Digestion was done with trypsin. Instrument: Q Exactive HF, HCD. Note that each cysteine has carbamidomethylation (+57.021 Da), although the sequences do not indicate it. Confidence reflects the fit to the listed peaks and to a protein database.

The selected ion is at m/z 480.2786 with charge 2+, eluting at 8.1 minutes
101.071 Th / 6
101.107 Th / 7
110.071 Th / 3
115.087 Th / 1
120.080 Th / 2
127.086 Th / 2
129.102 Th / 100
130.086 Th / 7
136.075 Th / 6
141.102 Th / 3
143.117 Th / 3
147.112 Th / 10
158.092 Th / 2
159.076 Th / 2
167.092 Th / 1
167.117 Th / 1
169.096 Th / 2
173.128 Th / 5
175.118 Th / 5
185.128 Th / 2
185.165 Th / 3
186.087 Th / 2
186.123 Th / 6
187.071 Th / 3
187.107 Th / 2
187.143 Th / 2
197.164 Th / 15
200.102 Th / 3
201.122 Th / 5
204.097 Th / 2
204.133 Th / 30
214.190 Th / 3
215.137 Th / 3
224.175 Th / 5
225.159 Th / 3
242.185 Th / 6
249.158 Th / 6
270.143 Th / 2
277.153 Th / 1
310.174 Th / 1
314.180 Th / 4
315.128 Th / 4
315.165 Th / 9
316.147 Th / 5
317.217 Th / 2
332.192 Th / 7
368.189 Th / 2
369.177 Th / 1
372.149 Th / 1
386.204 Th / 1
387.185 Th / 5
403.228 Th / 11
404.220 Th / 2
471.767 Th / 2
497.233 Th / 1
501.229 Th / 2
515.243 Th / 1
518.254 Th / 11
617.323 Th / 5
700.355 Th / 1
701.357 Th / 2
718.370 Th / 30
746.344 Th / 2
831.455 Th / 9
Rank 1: KITVDAQGK
Match confidence: confident, 99%
Formula: C41H74N12O14; Matched intensity: 81%; Backbone bonds with an ion: 8 of 8; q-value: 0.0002; Order taken from the database: none
What each peak is: imm Q = 101.071 | a1+ = 101.107 | y1-H2O+ = 129.102 | y1-NH3+ = 130.086 | y1+ = 147.112 | int. QG-CO = 158.092 | int. DA-CO = 159.076 | int. TV-CO = 173.128 | int. QG = 186.087 | y2-H2O+ = 186.123 | int. DA = 187.071 | y2-NH3+ = 187.107 | int. IT-CO = 187.143 | int. AQ = 200.102 | int. TV = 201.122 | y2+ = 204.133 | a2+ = 214.190 | int. IT = 215.137 | b2-H2O+ = 224.175 | b2-NH3+ = 225.159 | b2+ = 242.185 | y3-H2O+ = 314.180 | int. DAQ = 315.128 | y3-NH3+ = 315.165 | int. TVD = 316.147 | y3+ = 332.192 | int. DAQG = 372.149 | y4-NH3+ = 386.204 | int. TVDA = 387.185 | y4+ = 403.228 | prec-NH3++ = 471.767 | y5-NH3+ = 501.229 | y5+ = 518.254 | y6+ = 617.323 | y7-H2O+ = 700.355 | y7+ = 718.370 | y8+ = 831.455